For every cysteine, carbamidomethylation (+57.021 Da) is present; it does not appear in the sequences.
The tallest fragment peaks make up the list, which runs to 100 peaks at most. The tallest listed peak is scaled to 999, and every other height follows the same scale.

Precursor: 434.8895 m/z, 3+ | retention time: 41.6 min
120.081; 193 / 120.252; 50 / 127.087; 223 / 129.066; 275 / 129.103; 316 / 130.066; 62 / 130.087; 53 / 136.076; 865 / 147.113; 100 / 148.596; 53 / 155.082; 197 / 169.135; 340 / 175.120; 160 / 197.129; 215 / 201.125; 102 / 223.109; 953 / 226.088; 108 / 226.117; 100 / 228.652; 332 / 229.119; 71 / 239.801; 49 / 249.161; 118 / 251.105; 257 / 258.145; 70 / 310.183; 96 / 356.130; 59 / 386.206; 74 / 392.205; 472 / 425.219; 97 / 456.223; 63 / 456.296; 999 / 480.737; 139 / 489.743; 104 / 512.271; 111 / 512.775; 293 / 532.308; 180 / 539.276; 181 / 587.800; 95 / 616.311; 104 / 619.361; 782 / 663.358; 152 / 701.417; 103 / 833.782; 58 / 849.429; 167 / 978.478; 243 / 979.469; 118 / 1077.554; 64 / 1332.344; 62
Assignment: AGPVEWMKEQK (very high, 99%)
Mods: none | Precursor mass error: +2.2 ppm | Intensity explained: 30% | Species: Pogona vitticeps | Order not shown by the fragments: K8-Q10
Interpreted peaks: y9 3+ 392.21, y1-H2O 129.10, b2 129.07, y7 978.48, y8 2+ 539.28, y4 532.31, y6 849.43, y5 663.36, y7-H2O 2+ 480.74, y7 2+ 489.74, y10 2+ 616.31, y1 147.11, b3 226.12, y6 2+ 425.22, y9 2+ 587.80, y3-H2O 386.21, y2-NH3 258.15, y8 1077.55, y1-NH3 130.09

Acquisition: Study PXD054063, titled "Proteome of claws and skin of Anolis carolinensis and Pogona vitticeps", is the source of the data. The study's record names Anolis carolinensis and Pogona vitticeps. Conditions of this sample: material: back skin. Enzymatic digestion was performed using trypsin. Spectra were acquired by HCD fragmentation; the instrument was Orbitrap Exploris 480.